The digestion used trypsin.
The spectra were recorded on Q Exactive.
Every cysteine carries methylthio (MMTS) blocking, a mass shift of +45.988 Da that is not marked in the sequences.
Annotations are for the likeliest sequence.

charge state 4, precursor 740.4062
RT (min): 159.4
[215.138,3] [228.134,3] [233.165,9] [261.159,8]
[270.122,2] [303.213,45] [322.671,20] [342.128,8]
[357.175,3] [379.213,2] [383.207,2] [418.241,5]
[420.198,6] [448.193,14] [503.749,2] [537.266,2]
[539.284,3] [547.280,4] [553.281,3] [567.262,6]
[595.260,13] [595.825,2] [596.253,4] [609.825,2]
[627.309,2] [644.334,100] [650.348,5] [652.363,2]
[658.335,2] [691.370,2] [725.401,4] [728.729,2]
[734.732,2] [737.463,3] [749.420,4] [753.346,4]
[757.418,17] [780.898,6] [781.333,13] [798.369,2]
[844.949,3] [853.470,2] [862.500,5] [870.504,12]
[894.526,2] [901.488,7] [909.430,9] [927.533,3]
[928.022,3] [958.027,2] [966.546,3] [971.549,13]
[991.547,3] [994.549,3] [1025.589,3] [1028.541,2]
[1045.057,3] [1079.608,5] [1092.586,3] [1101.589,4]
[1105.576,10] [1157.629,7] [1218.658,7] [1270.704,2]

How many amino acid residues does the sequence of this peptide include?
24 residues.

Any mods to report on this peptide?
Yes, the peptide is modified: cyclisation to pyroglutamate on the N-terminus.

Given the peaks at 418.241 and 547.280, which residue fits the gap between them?
The difference is 129.039, which corresponds to glutamate (E), residue mass 129.043.

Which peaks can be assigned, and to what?
m/z 303.213: y2+
m/z 418.241: y3+
m/z 547.280: y4+
m/z 644.334: y5+
m/z 322.671: y5++
m/z 757.418: y6+
m/z 379.213: y6++
m/z 870.504: y7+
m/z 971.549: y8+
m/z 1157.629: y9+
m/z 1270.704: y10+
m/z 927.533: y15++
m/z 1025.589: y17++
m/z 448.193: b4+
m/z 595.260: b5+
m/z 781.333: b6+
m/z 909.430: b7+
m/z 503.749: b8++
m/z 553.281: b9++
m/z 609.825: b10++
m/z 780.898: b13++
m/z 844.949: b14++
m/z 901.488: b15++
m/z 1045.057: b17++
m/z 1101.589: b18++
m/z 734.732: b18+++
m/z 627.309: y5-NH3+
m/z 853.470: y7-NH3+
m/z 658.335: b11-NH3++
m/z 1092.586: b18-H2O++
m/z 420.198: a4+
m/z 567.262: a5+
m/z 753.346: a6+
m/z 215.138: int. TL
m/z 228.134: int. LN
m/z 342.128: int. PED
m/z 652.363: int. PVLNLD

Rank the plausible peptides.
(pyro)-QQAHFWKPVLNLDKLWTLIPEDKR (prob. 0.99)

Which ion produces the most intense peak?
The signal at m/z 644.334 corresponds to y5+, namely the last 5 residues (PEDKR), charge 1+.

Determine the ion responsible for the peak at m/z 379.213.
m/z 379.213 = y6++; the last 6 residues (IPEDKR), charge 2+.